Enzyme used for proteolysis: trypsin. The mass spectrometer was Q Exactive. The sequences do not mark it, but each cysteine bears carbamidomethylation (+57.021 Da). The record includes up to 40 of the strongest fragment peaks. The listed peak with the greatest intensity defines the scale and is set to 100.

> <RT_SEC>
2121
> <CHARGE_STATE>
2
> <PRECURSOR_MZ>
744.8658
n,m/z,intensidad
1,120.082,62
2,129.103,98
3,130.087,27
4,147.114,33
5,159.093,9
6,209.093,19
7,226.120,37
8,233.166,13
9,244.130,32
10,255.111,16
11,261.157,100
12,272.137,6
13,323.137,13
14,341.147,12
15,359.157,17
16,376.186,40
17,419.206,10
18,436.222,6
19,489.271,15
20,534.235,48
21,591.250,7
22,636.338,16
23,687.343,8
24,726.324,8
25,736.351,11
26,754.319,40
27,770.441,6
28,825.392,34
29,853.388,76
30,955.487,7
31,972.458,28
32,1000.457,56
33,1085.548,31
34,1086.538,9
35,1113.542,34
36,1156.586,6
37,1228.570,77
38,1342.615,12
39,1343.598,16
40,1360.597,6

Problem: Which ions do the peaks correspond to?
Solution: y1 +K = 147.114, y2 +N = 261.157, y3 +D = 376.186, y4 +L = 489.271, y5 +F = 636.338, y8 +GYV = 955.487, y11(2+) +RFD = 687.343, b2 +DR = 272.137, b3 +F = 419.206, b4 +D = 534.235, b5 +G = 591.250, b6 +Y = 754.319, b7 +V = 853.388, b8 +F = 1000.457, b9 +L = 1113.542, b10 +D = 1228.570, b11 +N = 1342.615, y1-18 = 129.103, y1-17 = 130.087, y2-17 = 244.130, y3-17 = 359.157, b2-17 = 255.111, a6 = 726.324, a7 = 825.392, a8 = 972.458, a9 = 1085.548, p-17(2+) = 736.351, immonium F = 120.082

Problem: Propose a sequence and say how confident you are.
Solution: DRFDGYVFLDNK - very strong

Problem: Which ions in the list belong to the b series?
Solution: b2, b3, b4, b5, b6, b7, b8, b9, b10 and b11.